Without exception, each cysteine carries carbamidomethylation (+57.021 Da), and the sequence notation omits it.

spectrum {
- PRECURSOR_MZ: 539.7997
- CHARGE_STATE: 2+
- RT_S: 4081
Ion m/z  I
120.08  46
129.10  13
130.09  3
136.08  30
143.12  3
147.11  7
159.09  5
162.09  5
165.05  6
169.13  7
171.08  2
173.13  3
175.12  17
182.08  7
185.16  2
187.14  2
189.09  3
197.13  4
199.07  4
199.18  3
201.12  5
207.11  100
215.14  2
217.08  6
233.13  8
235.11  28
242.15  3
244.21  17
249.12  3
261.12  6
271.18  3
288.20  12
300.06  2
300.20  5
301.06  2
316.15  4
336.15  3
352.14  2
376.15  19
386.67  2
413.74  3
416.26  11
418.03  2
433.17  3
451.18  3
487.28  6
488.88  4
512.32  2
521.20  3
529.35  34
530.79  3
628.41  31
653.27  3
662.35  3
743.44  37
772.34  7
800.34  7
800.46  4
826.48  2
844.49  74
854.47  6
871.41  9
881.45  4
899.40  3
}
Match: SFTDVLQIR - 99%
Mods: none; Formula: C48H79N13O15; Bonds covered: 7 of 8; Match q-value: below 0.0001; Protein match: Syntaxin 5-like protein, putative (EHI_080870, B1N4Q5); Protein positions: 140-148; Order not shown by the fragments: S1-F2
Ion assignments:
175.12	y1
288.20	y2
416.26	y3
529.35	y4
628.41	y5
743.44	y6
844.49	y7
235.11	b2
336.15	b3
451.18	b4
271.18	y2-17
512.32	y4-17
826.48	y7-18
413.74	y7-18^2
487.28	y8-18^2
433.17	b4-18
207.11	a2
530.79	prec-18^2
189.09	internal TD-28
199.07	internal TD-18
217.08	internal TD
242.15	internal LQ
249.12	internal FT
316.15	internal TDV
120.08	F immonium

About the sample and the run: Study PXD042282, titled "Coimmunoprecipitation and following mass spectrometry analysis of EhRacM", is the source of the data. The sample comes from Entamoeba histolytica HM-1:IMSS. Sample details: strain: HM-1:IMSS; material: trophozoites; genotype: HA-EhRacM overexpression; treatment: DSP crosslinking; medium: BIS medium; extract: anti-HA co-immunoprecipitation eluate. Digestion: trypsin. MS instrument: Orbitrap Fusion Lumos.